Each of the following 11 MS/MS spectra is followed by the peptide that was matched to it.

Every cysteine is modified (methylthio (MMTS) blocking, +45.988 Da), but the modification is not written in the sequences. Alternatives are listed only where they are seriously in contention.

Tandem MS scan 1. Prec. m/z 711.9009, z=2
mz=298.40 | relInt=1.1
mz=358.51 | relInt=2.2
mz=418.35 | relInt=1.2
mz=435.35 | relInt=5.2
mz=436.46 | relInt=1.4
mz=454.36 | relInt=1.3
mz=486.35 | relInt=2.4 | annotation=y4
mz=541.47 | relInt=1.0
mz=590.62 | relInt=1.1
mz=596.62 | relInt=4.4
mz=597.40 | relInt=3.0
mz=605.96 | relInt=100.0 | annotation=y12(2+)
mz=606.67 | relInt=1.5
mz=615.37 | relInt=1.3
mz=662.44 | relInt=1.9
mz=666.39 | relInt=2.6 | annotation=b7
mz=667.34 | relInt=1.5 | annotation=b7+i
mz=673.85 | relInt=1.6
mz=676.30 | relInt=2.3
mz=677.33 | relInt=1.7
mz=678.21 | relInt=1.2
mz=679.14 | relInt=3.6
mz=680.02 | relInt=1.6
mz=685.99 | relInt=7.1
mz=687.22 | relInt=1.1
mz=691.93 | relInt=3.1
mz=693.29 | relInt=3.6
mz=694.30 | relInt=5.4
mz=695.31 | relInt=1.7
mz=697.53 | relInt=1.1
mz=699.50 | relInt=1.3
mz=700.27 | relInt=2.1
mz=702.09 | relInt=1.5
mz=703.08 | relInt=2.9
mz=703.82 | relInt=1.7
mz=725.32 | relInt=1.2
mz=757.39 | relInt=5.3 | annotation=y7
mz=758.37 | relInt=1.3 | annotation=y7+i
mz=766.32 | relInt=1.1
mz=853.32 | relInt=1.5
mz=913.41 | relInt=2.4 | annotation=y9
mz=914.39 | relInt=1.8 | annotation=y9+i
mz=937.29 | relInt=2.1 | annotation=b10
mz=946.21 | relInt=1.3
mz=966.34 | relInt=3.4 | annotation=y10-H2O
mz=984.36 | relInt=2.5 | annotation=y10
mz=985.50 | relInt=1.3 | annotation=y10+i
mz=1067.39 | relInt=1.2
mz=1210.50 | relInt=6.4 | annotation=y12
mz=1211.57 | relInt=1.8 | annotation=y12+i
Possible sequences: {"VIPEAGVAAEKPNK": "secure"}
Modifications: none; Source protein: 2-oxoglutarate dehydrogenase complex component E1 (BEMITA_LOCUS5149, A0A9P0F2D5); Stretches of unproven order: V1-I2, P3-E4, G6-V7, A8-E10, K11-K14

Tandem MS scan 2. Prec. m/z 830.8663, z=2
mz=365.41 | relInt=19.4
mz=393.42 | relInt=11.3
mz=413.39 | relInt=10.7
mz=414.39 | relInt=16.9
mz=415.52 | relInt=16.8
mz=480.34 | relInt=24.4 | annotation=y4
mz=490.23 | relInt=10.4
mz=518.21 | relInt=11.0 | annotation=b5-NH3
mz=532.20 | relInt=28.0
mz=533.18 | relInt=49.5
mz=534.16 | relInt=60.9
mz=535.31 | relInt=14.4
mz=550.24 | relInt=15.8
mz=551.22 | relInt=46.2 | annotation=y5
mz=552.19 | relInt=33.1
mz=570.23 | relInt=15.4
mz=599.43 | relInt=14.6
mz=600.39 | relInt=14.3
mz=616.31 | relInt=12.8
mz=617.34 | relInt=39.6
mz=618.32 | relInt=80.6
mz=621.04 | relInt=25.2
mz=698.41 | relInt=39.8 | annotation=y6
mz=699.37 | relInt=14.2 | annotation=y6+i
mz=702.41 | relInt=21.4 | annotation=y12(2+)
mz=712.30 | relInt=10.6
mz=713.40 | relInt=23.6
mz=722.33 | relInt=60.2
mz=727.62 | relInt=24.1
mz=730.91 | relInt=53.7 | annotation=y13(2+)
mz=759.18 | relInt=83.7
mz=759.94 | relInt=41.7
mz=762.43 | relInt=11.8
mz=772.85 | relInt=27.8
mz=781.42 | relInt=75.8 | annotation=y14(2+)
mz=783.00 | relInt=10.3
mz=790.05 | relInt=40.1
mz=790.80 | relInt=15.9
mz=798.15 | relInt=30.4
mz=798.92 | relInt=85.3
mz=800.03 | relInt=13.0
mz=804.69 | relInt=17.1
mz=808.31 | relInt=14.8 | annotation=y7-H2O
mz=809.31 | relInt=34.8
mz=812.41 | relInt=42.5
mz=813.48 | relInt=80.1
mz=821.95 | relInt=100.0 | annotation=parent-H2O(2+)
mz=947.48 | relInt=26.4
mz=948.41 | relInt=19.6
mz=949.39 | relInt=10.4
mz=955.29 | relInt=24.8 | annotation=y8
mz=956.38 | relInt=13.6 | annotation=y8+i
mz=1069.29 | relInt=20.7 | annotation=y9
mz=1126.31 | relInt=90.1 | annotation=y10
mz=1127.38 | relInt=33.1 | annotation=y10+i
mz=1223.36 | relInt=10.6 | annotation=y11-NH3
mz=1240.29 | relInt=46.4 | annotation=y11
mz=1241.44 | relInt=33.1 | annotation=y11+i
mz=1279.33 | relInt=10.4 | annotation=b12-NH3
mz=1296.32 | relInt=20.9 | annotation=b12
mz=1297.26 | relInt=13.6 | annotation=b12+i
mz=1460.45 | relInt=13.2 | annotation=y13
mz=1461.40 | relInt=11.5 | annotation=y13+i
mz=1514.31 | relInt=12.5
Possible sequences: {"VTGYNGNEQM(+15.99)ADAFK": "secure"}
Modifications: oxidation on M10; Source protein: Malate dehydrogenase (BEMITA_LOCUS7551, A0A7S5HG64); Stretches of unproven order: E8-Q9, A13-K15

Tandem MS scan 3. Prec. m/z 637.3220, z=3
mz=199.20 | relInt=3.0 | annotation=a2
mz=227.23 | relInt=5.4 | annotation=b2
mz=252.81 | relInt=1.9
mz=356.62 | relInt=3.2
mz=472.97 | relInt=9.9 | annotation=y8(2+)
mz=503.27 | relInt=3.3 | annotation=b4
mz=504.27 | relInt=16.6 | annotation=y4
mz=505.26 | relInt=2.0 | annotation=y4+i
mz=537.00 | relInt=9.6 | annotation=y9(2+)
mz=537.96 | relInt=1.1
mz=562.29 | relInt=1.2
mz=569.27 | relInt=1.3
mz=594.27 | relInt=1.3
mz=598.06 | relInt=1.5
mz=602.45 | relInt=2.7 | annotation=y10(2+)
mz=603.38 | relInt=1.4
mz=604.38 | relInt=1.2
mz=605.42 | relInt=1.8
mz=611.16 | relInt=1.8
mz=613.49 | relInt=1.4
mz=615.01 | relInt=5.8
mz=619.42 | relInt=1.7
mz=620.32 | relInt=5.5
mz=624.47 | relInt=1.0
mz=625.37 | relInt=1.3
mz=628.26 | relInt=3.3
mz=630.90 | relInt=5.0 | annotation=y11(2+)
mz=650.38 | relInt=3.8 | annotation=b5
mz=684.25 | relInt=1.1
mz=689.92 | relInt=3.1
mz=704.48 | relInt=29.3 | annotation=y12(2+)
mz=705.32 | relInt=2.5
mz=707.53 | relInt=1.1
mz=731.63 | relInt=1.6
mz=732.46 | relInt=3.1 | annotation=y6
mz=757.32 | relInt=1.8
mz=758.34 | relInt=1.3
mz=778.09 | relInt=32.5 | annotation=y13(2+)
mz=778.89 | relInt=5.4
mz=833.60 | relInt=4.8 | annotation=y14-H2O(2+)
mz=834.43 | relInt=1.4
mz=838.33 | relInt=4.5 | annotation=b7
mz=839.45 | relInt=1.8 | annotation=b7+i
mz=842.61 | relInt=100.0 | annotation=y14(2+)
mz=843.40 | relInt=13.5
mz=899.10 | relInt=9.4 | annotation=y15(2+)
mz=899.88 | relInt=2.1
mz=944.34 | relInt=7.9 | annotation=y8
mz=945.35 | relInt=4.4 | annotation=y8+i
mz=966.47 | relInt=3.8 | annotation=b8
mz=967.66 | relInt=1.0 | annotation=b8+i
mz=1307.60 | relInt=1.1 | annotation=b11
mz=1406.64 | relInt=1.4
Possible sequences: {"ILEFFGMKPDEVPTMR": "secure"}
Modifications: none; Source protein: Protein disulfide-isomerase (BEMITA_LOCUS9406, A0A9P0AFJ2); Stretches of unproven order: P9-D10, P13-R16

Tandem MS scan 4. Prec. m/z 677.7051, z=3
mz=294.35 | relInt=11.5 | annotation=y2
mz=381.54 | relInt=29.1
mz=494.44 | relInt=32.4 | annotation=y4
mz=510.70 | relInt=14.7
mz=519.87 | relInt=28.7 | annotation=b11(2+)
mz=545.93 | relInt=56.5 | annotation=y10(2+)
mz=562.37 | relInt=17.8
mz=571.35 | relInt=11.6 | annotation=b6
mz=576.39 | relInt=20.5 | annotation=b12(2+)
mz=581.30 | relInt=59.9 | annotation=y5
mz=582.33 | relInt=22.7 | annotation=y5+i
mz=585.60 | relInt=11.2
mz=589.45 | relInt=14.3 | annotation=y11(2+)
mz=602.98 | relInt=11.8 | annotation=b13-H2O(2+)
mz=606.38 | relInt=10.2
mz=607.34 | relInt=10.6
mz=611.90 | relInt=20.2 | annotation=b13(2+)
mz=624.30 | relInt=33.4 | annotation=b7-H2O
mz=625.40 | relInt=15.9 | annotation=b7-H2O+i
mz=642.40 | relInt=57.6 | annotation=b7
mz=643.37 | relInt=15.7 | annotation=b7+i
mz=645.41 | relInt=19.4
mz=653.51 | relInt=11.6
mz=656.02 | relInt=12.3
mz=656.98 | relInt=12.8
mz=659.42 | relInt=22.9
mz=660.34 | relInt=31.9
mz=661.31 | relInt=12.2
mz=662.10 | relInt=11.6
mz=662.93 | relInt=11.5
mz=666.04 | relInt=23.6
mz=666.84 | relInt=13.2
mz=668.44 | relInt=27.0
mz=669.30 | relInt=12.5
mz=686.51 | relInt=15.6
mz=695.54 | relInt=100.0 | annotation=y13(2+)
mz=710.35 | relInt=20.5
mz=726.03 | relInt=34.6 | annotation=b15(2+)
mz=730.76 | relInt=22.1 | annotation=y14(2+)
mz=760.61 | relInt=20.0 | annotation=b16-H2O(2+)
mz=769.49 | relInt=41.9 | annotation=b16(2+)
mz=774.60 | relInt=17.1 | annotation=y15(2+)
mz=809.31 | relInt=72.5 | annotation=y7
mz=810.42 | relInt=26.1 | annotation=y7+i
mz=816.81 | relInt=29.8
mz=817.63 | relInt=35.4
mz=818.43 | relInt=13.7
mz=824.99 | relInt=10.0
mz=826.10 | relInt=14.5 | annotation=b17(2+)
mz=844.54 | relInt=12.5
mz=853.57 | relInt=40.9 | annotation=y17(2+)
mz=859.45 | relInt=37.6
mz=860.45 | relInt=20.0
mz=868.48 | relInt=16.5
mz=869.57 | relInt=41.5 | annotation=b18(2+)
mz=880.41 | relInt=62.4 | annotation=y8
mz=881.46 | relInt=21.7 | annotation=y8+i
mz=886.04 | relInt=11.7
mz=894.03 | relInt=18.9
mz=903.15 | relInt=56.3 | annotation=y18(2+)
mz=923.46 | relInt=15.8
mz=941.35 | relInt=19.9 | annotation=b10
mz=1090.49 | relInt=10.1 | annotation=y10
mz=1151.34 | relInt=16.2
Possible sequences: {"ILVASSAPDSPIAEVSISFK": "secure"}
Modifications: none; Source protein: Uncharacterized protein (BEMITA_LOCUS8091, A0A9P0AEW0); Stretches of unproven order: A4-S5, P8-D9, E14-V15, F19-K20

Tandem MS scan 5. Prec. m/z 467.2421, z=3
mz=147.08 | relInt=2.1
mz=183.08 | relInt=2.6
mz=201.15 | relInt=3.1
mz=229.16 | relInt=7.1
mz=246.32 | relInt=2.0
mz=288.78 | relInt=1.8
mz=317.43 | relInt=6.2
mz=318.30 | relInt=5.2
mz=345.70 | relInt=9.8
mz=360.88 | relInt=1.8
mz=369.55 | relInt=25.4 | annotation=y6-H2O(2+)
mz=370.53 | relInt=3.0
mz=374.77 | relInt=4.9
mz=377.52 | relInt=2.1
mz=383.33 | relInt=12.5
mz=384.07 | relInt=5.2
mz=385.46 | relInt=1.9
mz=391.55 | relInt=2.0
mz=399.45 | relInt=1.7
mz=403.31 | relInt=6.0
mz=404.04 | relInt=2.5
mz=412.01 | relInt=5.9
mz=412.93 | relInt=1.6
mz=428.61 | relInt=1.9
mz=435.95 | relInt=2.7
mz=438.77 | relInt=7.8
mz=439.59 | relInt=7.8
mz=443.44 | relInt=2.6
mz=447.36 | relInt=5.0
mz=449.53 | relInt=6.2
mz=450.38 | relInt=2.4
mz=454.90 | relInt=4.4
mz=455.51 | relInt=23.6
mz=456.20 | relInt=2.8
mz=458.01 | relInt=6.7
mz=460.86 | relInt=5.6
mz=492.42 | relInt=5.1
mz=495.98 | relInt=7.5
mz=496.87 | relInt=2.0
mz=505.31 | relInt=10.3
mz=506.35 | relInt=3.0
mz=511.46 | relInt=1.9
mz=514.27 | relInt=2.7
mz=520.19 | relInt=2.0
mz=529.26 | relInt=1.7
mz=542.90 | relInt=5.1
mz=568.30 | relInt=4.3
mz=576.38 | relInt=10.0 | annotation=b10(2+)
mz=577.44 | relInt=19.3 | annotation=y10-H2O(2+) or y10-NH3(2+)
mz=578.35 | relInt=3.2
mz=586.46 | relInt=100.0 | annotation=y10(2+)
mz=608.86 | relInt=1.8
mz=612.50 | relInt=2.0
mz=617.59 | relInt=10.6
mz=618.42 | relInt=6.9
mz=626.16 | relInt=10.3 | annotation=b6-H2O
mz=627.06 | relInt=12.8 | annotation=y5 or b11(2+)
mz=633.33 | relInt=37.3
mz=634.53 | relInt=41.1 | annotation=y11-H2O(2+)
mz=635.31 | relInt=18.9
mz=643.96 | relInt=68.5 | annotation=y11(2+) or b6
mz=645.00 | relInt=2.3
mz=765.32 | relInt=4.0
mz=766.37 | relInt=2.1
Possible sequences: {"IDSTLNELEHTK": "secure"}
Modifications: none; Source protein: Protein disulfide-isomerase (BEMITA_LOCUS9406, A0A9P0AFJ2); Stretches of unproven order: I1-D2, S3-H10, T11-K12

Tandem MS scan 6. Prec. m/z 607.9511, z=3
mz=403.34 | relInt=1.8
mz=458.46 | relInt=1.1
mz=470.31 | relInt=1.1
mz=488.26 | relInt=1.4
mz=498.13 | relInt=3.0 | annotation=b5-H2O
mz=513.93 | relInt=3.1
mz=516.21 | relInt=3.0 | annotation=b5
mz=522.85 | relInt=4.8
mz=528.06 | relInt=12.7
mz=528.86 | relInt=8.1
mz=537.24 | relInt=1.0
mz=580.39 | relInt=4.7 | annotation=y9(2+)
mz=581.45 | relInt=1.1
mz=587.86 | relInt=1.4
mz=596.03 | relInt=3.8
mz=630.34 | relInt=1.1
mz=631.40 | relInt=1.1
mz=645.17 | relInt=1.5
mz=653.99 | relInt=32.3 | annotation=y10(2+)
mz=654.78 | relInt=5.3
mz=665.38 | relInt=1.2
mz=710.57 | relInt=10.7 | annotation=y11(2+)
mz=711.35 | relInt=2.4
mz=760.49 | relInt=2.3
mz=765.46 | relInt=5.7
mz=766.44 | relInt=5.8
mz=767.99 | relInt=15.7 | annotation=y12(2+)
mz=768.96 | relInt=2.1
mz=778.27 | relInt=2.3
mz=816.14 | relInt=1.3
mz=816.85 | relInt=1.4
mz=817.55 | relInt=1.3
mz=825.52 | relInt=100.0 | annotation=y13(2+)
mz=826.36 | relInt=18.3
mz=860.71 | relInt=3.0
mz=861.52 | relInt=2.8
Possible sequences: {"TADDIFDEHLQNFTR": "secure"}
Modifications: none; Source protein: BAR domain-containing protein (BEMITA_LOCUS7261, A0A9P0ADM0); Stretches of unproven order: T1-A2, D7-R15

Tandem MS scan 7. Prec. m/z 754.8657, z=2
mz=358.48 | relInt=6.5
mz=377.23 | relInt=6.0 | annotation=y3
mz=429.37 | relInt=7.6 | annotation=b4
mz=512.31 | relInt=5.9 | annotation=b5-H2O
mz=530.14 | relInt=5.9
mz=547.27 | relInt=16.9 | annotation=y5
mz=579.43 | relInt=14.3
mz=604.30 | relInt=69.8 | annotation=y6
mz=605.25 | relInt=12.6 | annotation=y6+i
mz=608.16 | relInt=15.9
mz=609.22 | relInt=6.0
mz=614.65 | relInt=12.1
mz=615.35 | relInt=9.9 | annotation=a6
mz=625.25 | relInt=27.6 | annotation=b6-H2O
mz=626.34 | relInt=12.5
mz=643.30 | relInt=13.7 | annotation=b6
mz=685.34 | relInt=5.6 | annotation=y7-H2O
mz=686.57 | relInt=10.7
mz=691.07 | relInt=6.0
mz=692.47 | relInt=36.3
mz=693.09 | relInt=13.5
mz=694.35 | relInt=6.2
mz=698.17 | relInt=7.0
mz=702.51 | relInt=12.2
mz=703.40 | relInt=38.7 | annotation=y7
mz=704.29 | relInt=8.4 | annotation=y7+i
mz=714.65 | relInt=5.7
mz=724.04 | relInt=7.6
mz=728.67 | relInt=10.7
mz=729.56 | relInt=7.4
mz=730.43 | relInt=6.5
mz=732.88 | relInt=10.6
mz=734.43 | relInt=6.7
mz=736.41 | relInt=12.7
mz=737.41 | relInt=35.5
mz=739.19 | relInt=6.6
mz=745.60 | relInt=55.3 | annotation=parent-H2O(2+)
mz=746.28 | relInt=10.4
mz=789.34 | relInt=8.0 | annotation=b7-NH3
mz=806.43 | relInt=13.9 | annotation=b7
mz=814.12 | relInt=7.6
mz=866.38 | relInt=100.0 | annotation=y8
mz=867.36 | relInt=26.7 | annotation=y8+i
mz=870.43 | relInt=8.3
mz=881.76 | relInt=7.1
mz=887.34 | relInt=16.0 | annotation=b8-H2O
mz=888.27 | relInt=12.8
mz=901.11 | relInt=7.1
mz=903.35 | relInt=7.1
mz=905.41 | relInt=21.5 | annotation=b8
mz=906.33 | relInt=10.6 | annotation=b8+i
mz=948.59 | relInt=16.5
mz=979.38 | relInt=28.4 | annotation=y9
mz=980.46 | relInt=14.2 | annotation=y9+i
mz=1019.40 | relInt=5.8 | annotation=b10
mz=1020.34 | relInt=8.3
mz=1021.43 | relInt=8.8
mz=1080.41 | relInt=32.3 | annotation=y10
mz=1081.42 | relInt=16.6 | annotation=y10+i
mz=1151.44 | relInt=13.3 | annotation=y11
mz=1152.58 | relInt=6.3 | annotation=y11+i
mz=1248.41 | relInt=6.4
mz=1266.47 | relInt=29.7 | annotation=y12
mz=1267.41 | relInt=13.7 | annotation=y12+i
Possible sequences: {"NQDATIYVGGLDDK": "secure"}
Modifications: none; Source protein: Splicing factor 3B subunit 4 (BEMITA_LOCUS9332, A0A9P0F650); Stretches of unproven order: N1-Q2, D12-K14

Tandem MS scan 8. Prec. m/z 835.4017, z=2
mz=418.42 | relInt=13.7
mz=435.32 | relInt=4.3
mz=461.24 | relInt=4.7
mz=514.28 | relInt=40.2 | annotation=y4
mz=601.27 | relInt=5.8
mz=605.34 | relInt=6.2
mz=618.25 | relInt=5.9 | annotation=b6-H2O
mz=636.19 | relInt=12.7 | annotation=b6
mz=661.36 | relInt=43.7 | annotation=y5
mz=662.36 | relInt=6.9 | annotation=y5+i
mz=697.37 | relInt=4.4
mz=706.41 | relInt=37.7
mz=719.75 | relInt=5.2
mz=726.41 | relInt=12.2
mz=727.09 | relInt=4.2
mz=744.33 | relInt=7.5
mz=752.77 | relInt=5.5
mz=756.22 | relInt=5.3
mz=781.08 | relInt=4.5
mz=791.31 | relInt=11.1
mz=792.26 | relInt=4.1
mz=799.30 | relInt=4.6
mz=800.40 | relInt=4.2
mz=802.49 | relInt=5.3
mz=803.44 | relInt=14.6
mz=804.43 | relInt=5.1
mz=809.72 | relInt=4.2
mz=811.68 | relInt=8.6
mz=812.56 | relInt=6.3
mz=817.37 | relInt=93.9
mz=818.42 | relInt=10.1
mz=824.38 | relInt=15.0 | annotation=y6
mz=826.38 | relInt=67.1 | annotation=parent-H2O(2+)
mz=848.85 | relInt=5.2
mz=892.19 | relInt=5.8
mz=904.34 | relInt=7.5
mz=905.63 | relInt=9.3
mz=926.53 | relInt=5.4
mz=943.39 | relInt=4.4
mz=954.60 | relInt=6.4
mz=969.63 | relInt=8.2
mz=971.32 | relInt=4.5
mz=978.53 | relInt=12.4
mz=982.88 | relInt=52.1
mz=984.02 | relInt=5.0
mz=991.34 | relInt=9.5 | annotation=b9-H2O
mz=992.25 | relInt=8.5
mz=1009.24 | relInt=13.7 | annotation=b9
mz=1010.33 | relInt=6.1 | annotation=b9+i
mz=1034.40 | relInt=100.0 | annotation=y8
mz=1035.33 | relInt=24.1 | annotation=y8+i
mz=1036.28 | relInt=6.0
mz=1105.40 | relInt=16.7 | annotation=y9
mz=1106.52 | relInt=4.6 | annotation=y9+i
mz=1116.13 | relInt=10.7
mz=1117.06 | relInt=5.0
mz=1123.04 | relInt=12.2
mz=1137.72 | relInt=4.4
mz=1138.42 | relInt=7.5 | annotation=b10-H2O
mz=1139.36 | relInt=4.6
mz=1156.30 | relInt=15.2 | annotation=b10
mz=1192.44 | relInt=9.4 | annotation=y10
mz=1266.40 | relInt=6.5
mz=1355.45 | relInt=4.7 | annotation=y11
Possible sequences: {"QADYSAPLYFPQNR": "secure"}
Modifications: none; Source protein: Imaginal disc growth factor (BEMITA_LOCUS10150, A0A8K1P8G4); Stretches of unproven order: Q1-D3, P7-L8, P11-R14

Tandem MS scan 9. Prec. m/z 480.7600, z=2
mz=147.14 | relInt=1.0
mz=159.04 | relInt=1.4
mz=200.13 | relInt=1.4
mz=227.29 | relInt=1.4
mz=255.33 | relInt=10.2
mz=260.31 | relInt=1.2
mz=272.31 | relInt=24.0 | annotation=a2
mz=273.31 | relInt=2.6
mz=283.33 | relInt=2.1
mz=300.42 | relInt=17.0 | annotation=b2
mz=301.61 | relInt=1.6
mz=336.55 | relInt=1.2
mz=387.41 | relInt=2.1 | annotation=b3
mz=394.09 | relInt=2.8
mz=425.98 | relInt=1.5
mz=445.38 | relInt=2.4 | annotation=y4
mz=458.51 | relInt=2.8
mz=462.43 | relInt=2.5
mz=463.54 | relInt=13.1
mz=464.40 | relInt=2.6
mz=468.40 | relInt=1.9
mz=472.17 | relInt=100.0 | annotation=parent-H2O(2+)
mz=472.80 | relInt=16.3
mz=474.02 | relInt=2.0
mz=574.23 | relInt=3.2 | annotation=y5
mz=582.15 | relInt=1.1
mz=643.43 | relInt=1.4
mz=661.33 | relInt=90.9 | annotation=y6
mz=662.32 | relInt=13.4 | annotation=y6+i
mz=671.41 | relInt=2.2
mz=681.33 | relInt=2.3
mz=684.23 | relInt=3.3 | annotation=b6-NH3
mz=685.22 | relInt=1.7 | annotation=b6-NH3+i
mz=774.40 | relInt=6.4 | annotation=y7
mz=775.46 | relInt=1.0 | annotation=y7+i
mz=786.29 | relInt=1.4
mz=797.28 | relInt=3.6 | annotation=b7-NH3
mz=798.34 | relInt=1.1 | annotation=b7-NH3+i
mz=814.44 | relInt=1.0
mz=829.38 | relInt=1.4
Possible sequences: {"WLSENALK": "secure"}
Modifications: none; Source protein: Heat shock protein 83 (BEMITA_LOCUS7799, A0A7S5HG21); Stretches of unproven order: N5-K8

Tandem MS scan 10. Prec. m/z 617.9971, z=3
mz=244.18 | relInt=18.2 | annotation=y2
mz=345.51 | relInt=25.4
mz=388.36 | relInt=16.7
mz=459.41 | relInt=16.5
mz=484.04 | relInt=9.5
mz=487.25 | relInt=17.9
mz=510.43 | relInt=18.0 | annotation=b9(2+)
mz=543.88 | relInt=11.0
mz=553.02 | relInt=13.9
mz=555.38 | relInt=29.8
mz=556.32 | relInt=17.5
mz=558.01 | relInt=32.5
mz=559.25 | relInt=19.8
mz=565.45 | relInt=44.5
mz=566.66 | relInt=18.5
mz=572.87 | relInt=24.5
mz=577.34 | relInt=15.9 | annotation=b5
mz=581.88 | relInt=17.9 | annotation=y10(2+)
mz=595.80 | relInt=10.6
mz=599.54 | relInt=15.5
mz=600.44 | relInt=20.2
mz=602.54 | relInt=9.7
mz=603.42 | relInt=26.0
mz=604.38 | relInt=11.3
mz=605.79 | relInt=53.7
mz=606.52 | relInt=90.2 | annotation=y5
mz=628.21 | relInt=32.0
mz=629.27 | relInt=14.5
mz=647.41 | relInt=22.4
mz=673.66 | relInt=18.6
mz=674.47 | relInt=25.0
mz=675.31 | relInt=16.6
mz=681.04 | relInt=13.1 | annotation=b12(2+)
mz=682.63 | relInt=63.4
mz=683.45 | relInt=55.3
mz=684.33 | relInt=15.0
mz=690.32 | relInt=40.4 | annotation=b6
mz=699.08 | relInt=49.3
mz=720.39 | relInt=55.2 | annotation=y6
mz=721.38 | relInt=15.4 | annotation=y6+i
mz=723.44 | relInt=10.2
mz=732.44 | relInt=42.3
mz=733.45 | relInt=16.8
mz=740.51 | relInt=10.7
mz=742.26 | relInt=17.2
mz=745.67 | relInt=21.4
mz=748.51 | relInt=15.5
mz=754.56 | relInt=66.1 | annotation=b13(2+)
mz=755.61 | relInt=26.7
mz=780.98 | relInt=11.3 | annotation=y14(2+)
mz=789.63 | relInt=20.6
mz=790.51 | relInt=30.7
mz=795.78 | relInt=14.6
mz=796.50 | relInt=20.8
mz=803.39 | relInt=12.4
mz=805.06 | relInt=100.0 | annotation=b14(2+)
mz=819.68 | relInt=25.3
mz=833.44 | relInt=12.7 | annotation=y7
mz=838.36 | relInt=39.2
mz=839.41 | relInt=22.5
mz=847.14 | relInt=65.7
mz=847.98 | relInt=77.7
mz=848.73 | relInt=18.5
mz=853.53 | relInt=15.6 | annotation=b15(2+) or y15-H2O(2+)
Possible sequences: {"KYGDIIIDTLNNFTPK": "secure"}
Modifications: none; Source protein: Saposin (BEMITA_LOCUS640, A0A9N9ZWN8); Stretches of unproven order: K1-Y2, G3-I5, I7-T9, P15-K16

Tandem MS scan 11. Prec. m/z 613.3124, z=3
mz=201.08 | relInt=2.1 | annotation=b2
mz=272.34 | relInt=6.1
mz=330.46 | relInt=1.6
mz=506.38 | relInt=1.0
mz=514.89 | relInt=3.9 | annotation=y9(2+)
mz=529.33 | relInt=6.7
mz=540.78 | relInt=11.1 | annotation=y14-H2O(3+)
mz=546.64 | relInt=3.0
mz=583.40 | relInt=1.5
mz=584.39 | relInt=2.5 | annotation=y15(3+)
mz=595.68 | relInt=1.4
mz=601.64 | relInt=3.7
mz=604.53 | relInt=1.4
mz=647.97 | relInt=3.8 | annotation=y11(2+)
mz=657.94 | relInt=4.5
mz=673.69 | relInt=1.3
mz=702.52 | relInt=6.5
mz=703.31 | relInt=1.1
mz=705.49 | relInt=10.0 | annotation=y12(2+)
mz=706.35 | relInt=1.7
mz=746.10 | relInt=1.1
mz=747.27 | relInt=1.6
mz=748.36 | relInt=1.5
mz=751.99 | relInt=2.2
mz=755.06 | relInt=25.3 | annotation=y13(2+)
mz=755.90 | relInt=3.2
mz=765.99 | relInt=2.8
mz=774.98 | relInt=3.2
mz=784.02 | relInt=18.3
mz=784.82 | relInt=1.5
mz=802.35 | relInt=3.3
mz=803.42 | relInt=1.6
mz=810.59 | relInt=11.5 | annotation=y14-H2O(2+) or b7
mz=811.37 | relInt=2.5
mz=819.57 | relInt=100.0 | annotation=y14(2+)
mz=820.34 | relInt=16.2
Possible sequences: {"SIEVDEHPKPETSLEK": "secure"}
Modifications: none; Source protein: 3-ketoacyl-CoA thiolase, mitochondrial (BEMITA_LOCUS1918, A0A9P0A1J3); Stretches of unproven order: E6-H7, P8-K16

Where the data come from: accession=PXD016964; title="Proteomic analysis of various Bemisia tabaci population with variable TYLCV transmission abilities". Material from Bemisia tabaci was analysed. Conditions of this sample: material: whole adult insects; medium: cotton seedlings. Proteins were digested with trypsin. Instrument of acquisition: LTQ Orbitrap Velos. MS2 resolution: low (0.5 m/z tolerance).